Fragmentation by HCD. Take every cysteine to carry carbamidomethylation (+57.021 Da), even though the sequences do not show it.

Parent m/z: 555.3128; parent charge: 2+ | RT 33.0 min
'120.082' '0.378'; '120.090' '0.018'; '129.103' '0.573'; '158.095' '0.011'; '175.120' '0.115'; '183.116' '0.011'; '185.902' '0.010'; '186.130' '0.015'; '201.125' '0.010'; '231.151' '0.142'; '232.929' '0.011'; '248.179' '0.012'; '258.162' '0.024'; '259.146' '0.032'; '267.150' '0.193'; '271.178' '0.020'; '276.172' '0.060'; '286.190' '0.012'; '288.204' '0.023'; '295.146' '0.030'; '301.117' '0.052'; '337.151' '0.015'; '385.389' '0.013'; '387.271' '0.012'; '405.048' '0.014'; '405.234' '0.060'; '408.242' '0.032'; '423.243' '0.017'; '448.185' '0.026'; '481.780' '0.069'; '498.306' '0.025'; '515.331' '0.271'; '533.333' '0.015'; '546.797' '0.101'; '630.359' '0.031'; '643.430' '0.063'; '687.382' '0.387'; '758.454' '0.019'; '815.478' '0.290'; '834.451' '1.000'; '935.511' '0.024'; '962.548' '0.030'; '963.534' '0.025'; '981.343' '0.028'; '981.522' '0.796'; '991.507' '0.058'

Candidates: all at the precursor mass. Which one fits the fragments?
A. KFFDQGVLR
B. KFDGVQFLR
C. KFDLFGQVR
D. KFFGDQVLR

D, sequence KFFGDQVLR. The matched b and y ions number 9 for A, 6 for B, 5 for C and 11 for D.

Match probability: 0.99
Fragment annotation: y7 = 834.451; y8 = 981.522; y6 = 687.382; immonium F = 120.082; y4 = 515.331; internal FF-CO = 267.150; y1 = 175.120; precursor-NH3^2+ = 546.797; b2 = 276.172; b3-H2O = 405.234; internal GDQ = 301.117; b2-NH3 = 259.146; y5 = 630.359; internal FF = 295.146; internal FGDQ = 448.185; y4-NH3 = 498.306; b2-H2O = 258.162; b8 = 935.511; y2 = 288.204; y2-NH3 = 271.178; b3 = 423.243; y3 = 387.271; a2 = 248.179; y1-NH3 = 158.095